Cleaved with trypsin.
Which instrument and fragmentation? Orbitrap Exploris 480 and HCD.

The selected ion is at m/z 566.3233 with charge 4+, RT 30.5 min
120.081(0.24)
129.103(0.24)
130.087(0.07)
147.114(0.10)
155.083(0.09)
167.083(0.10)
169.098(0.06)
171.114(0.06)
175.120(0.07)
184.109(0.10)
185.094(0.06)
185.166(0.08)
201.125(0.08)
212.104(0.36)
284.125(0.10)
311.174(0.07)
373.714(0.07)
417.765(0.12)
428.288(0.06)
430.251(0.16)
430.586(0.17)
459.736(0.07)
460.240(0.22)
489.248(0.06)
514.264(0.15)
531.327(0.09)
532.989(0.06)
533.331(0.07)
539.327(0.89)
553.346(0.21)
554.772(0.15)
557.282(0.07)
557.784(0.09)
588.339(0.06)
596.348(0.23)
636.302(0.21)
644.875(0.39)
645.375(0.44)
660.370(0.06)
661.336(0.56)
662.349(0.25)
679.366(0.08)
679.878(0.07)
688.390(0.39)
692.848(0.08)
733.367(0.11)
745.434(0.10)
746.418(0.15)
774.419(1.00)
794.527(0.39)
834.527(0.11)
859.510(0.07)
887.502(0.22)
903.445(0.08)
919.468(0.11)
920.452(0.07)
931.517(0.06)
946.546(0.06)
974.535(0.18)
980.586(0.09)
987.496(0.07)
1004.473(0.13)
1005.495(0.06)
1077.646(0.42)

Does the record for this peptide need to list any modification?
The answer is no.

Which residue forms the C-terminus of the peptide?
Residue: lysine (K).

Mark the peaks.
y1 +K: 147.114
y4 +PLA: 428.288
y7 +PLR: 794.527
y9 +GE: 980.586
y10 +P: 1077.646
y10^2: 539.327
y11^2 +N: 596.348
y12^2 +P: 644.875
y12^3: 430.251
y13^2 +S: 688.390
b4: 514.264
b5 +F: 661.336
b6 +L: 774.419
b7 +I: 887.502
b8 +S: 974.535
y1-18: 129.103
y1-17: 130.087
y2-17: 201.125
y13-17^2: 679.878
b3-18^2: 184.109
a6: 746.418
a7: 859.510
a8: 946.546
PG internal: 155.083
SP-18 internal: 167.083
SP internal: 185.094
PN internal: 212.104
PGE internal: 284.125
imm F: 120.081
y12^3 13C: 430.586
y12^2 13C: 645.375

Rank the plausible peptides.
ERVEFLISPNPGEPLRPLAK [almost certain]